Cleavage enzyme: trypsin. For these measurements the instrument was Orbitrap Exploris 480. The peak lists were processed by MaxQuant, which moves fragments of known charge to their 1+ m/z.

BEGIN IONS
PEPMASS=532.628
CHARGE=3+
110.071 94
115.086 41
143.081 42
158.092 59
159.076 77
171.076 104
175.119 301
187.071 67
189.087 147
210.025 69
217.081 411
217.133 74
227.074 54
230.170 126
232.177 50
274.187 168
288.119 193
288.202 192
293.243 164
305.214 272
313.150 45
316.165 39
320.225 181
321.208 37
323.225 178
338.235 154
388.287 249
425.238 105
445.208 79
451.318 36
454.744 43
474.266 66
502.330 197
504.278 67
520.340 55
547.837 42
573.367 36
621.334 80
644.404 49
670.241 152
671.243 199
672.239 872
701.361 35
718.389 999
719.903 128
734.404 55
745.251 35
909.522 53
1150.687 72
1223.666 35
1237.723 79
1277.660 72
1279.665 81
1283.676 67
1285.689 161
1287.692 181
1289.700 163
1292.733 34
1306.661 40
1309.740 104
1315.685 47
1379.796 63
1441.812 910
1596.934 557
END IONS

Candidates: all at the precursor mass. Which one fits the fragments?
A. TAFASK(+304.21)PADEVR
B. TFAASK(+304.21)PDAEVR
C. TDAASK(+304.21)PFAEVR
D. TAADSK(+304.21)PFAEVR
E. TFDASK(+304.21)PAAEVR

C fits best.

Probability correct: 99%
Ions assigned: y6 718.39; b2 217.08; y1 175.12; intact tag 305.21; b3 288.12; y2 274.19; a2 189.09; y5 621.33; y8 1237.72; PFAE internal 445.21; y7 1150.69; y4 474.27; y10 1379.80; y1-NH3 158.09; PFA internal 316.17; y6-NH3 701.36